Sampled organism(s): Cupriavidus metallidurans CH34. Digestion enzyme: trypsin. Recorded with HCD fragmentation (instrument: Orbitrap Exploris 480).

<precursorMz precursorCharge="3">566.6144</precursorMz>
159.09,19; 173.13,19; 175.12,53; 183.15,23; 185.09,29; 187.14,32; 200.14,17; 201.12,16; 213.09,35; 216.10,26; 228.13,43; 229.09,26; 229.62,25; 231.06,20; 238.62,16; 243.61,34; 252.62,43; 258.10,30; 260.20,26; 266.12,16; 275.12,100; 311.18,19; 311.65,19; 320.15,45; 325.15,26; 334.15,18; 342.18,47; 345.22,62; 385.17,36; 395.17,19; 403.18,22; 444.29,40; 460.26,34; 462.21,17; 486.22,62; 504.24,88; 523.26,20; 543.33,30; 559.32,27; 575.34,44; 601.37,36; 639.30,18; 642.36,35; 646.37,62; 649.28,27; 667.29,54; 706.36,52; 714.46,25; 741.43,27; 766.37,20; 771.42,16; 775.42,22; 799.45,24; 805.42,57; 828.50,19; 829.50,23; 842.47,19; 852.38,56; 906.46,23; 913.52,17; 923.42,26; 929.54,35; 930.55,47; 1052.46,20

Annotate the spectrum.
175.12: y(1)+ +R
345.22: y(3)+ +VA
444.29: y(4)+ +V
575.34: y(5)+ +M
646.37: y(6)+ +A
775.42: y(7)+ +E
523.26: b(5)+
852.38: b(8)+ +VDD
923.42: b(9)+ +A
462.21: b(9)++
1052.46: b(10)+ +E

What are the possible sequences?
GPRPDVDDAEAMVVAR
Match confidence: 99%
Also possible: none
Probably mixed in: HHQTYVTNLNNLIK/3 at m/z 565.64, with y(2)+ 260.20, b(2)+ 275.12, b(5)+ 667.29, b(6)+ 766.37, y(7)+ 828.50, y(8)+ 929.54